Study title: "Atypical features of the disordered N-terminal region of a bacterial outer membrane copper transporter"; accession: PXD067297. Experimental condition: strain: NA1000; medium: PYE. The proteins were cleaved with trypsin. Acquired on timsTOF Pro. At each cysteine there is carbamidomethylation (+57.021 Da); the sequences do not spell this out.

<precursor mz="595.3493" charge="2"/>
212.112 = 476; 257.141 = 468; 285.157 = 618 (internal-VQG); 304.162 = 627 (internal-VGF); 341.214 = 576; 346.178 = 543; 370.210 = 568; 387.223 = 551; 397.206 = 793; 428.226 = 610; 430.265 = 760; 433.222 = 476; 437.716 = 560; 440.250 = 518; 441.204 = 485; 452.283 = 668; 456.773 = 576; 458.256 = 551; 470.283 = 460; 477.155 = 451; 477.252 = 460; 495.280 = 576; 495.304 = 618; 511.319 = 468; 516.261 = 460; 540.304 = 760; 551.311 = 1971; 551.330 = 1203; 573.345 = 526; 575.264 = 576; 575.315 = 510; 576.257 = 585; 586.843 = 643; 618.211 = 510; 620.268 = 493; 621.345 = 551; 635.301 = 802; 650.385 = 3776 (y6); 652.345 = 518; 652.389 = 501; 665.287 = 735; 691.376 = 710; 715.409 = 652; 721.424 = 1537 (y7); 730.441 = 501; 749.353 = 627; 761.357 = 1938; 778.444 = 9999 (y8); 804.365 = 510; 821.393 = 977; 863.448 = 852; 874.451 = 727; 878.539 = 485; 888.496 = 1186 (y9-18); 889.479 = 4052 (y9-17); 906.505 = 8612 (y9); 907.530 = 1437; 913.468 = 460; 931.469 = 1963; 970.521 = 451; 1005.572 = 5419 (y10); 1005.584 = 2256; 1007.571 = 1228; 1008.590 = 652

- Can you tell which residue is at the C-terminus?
  K, lysine.

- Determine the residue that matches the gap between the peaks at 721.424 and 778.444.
  The gap is 57.020, which matches glycine (G), residue mass 57.021.

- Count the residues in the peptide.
  Its length is 12 residues.

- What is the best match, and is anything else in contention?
  ALVQGAVGFVTK
Confidence: 99%
Runners-up: -

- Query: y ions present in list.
  y6, y7, y8, y9 and y10.